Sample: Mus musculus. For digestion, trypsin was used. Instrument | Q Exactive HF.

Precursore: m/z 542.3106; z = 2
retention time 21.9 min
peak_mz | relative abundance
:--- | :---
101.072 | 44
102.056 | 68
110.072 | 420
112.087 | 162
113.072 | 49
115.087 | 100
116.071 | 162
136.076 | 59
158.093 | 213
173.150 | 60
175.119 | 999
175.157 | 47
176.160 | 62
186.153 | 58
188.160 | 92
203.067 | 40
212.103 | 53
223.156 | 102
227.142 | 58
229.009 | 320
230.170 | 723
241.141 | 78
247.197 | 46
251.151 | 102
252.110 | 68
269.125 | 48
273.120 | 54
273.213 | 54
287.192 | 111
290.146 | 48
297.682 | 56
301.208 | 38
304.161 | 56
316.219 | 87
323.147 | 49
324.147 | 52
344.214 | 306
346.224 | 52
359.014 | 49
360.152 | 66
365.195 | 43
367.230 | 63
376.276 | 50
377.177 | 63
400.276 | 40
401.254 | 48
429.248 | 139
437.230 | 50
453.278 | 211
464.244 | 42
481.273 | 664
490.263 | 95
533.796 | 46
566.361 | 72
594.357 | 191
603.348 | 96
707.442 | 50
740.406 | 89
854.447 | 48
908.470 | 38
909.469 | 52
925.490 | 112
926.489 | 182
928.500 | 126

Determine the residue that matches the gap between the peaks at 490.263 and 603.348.
That is a gap of 113.085, so it matches leucine or isoleucine (L/I) (residue mass 113.084).

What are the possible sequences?
(tmt)-NHIISDR
Est. probability: 0.99

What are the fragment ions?
175.119 (y1), 230.170 (intact tag), 481.273 (b2), 110.072 (immonium H), 344.214 (b1), 158.093 (y1-NH3), 453.278 (a2), 594.357 (b3), 112.087 (immonium R-NH3), 251.151 (internal-HI), 223.156 (internal-HI-CO), 603.348 (y5), 490.263 (y4), 740.406 (y6), 316.219 (a1), 566.361 (a3), 360.152 (y3-NH3), 377.177 (y3), 273.120 (y2-NH3), 707.442 (b4), 290.146 (y2), 533.796 (parent-NH3++), 464.244 (b2-NH3), 203.067 (internal-SD)